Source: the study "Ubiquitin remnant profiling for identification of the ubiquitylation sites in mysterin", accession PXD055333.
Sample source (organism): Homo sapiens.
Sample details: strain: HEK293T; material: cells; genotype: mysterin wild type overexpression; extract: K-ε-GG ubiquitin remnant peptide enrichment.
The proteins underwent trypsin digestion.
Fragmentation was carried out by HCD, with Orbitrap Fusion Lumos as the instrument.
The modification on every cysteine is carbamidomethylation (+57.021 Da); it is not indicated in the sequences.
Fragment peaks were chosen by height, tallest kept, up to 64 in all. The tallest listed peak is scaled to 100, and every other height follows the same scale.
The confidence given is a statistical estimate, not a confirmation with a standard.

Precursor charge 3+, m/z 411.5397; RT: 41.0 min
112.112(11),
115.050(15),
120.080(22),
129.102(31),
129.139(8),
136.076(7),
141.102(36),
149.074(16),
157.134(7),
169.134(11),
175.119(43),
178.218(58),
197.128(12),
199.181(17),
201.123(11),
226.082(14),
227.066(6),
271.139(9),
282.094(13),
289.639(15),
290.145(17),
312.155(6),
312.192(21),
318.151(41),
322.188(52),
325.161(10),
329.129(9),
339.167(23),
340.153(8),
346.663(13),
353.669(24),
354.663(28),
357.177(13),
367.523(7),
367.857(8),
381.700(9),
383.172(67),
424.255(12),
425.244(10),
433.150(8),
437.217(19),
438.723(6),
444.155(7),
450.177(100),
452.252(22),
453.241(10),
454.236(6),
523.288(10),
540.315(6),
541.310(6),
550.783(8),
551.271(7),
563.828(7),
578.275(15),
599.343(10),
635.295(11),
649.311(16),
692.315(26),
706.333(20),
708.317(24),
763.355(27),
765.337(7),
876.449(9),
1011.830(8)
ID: QDLLAK(gg)CDR
Assignment confidence: 0.99
Mods: a diglycine remnant of ubiquitin on K6
Theoretical neutral mass: 1231.5979 Da
Intensity explained: 31%
Bond coverage: 6 of 8
Protein: Vinculin (VCL, P18206)
Organism: Homo sapiens
Explained peaks: y3+ (450.177), y1+ (175.119), y5+ (763.355), y4+ (692.315), b3-H2O+ (339.167), b4-H2O+ (452.252), y2+ (290.145), b2-H2O+ (226.082), b3+ (357.177), y4++ (346.663), b5-H2O+ (523.288), b4-NH3+ (453.241), y6+ (876.449), y3-NH3+ (433.150), b3-NH3+ (340.153), y6++ (438.723), b2-NH3+ (227.066)